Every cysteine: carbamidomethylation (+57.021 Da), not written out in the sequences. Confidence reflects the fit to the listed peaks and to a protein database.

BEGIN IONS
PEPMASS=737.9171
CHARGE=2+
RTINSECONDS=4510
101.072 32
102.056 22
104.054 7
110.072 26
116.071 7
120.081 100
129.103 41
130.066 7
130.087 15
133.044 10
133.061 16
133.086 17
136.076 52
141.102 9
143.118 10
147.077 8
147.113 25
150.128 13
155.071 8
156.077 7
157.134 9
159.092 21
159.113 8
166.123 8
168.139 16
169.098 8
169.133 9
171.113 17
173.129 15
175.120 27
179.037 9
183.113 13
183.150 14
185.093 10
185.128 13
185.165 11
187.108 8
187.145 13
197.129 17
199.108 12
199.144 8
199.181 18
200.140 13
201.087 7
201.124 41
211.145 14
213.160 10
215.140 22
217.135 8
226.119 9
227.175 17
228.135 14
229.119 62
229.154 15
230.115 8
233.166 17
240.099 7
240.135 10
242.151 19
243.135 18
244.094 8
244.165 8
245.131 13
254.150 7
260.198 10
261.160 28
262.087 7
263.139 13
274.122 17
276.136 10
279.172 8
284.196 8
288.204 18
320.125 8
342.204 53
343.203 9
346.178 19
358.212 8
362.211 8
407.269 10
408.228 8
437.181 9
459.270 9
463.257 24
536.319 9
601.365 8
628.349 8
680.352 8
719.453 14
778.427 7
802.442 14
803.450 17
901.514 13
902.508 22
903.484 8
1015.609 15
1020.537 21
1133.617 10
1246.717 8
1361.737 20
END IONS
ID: unknown

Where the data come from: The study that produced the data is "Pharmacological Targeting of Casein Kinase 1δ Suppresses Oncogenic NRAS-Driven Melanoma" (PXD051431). Species sampled: Homo sapiens. Conditions of this sample: strain: SK-MEL-103; material: cells; treatment: bait: FLAG-S-NRAS Q61R; extract: tandem affinity purification (anti-FLAG then S-protein). Enzyme used for proteolysis: trypsin. For these measurements the instrument was Q Exactive and fragmentation was done by HCD.